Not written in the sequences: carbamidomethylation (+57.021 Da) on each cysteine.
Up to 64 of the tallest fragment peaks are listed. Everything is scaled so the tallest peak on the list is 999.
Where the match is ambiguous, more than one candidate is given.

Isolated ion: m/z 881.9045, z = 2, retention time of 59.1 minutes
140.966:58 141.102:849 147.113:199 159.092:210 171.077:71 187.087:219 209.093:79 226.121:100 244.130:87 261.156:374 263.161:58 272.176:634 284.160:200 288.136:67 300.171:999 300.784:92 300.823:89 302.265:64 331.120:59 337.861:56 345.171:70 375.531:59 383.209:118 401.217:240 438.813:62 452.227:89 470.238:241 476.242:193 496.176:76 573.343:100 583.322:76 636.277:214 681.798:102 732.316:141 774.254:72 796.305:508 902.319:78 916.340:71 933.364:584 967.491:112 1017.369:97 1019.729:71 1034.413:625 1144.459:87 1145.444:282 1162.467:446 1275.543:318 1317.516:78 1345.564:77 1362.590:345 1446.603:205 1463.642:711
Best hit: LWTSLQTHCCSQNK 0.99
Matched intensity: 74%
Backbone bonds with an ion: 11 of 13
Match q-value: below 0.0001
Measured neutral mass: 1761.794 Da
Order taken from the database: L1-W2, S11-Q12
Peak identities:
140.966 58 n/a
141.102 849 n/a
147.113 199 y1
159.092 210 imm(W)
171.077 71 n/a
187.087 219 n/a
209.093 79 n/a
226.121 100 n/a
244.130 87 y2-NH3
261.156 374 y2
263.161 58 n/a
272.176 634 a2
284.160 200 n/a
288.136 67 internal-WT
300.171 999 b2
300.784 92 n/a
300.823 89 n/a
302.265 64 n/a
331.120 59 n/a
337.861 56 n/a
345.171 70 n/a
375.531 59 n/a
383.209 118 b3-H2O
401.217 240 b3
438.813 62 n/a
452.227 89 n/a
470.238 241 b4-H2O
476.242 193 y4
496.176 76 n/a
573.343 100 n/a
583.322 76 b5-H2O
636.277 214 y5
681.798 102 y11++
732.316 141 y12++
774.254 72 n/a
796.305 508 y6
902.319 78 n/a
916.340 71 y7-NH3
933.364 584 y7
967.491 112 b8
1017.369 97 n/a
1019.729 71 n/a
1034.413 625 y8
1144.459 87 y9-H2O
1145.444 282 y9-NH3
1162.467 446 y9
1275.543 318 y10
1317.516 78 n/a
1345.564 77 y11-NH3
1362.590 345 y11
1446.603 205 y12-NH3
1463.642 711 y12

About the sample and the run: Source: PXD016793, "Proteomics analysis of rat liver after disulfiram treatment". Sampled organism(s): Rattus norvegicus. Experimental condition: strain: Sprague-Dawley; material: liver; treatment: none (standard diet alone); dose: 0 mg/kg body weight; medium: standard diet; time: 12 weeks. The digestion used trypsin. Instrument used: Q Exactive. Fragmentation used: HCD.